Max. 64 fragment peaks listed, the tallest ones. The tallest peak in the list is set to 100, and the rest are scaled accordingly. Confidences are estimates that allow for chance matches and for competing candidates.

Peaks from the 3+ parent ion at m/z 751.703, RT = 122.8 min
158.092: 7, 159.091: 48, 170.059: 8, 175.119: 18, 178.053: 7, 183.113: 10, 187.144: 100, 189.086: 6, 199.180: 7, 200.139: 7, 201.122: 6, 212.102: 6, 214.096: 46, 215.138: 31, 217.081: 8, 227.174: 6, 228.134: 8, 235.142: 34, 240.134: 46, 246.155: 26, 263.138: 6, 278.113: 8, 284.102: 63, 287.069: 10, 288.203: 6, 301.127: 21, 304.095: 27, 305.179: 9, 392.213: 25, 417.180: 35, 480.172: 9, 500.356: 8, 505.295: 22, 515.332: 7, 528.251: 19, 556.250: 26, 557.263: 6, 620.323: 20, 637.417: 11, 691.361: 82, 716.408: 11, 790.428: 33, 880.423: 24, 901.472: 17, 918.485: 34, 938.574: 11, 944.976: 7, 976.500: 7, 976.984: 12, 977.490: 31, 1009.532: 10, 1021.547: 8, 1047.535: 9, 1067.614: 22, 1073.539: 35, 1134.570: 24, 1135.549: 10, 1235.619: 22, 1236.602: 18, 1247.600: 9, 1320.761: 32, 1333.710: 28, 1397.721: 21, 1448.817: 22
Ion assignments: 175.12 (y1); 515.33 (y4); 1073.54 (y9); 1397.72 (y12); 976.98 (y17 2+); 301.13 (b2); 158.09 (y1-NH3); 284.10 (b2-NH3); 159.09 (imm. W)
Peptide matches:
  WNPFSSHPNIPNM[Oxidation]AEIQVR [0.90]
Monoisotopic mass: 2252.0797 Da; Explained intensity: 18%; Backbone bonds with an ion: 5 of 18; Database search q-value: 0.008; Organism: Saccharomyces cerevisiae; Residues the ladder does not order: W1-N2, P3-H7, P8-I10, P11-E15, I16-V18

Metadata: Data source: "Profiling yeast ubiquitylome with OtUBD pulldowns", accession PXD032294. Material from Saccharomyces cerevisiae was analysed. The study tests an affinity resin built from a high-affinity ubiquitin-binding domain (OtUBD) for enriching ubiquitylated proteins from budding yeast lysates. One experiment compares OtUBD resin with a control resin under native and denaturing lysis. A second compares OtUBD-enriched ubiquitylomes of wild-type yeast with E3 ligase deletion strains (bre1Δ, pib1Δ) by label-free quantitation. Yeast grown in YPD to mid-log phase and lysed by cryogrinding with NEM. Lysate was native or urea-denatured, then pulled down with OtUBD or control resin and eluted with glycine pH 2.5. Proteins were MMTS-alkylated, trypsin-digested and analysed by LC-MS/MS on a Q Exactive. The sample: material: whole cell lysate, affinity pulldown eluate; medium: YPD; time: mid-exponential phase. Proteolysis was carried out with trypsin. Measurements were performed with Q Exactive as the instrument.